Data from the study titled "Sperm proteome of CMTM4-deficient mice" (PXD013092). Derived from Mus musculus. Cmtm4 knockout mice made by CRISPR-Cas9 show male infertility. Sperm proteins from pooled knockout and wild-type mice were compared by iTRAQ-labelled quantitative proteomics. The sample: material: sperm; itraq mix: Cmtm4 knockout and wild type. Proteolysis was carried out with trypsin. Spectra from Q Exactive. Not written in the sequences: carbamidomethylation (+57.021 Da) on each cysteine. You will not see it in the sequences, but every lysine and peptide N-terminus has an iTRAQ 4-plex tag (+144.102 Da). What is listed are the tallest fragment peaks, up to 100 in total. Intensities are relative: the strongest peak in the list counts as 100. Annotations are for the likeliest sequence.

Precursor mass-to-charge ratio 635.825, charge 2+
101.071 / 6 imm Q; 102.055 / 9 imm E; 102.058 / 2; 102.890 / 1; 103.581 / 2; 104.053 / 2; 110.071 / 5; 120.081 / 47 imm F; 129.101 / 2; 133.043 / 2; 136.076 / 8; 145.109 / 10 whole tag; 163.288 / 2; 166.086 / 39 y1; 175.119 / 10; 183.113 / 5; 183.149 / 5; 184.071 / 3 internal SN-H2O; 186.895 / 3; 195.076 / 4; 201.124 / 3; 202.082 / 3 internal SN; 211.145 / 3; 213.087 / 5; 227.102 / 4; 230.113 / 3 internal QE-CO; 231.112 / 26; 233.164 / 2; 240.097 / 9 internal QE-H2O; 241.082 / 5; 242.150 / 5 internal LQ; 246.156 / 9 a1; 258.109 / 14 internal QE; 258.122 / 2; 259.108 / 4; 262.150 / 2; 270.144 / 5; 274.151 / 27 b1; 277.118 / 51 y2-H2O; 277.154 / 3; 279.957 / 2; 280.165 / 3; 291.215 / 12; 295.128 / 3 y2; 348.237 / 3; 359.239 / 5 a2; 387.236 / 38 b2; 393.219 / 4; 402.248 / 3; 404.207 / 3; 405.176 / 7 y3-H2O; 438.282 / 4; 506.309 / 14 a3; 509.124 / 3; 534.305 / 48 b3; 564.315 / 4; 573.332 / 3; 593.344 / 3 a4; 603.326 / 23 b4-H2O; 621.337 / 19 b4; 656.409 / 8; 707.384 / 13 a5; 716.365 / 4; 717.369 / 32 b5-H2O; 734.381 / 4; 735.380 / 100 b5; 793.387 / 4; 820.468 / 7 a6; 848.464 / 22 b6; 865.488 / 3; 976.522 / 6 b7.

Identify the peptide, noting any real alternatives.
#1 ELFSNLQEF	high

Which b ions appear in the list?
b1, b2, b3, b4, b5, b6 and b7.

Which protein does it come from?
Methyltransferase hypoxia inducible domain containing 1 (Methig1, Q76I26), residues 57 to 65; number of other genes with the same peptide: 3.

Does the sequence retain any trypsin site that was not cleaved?
Missed sites: 0.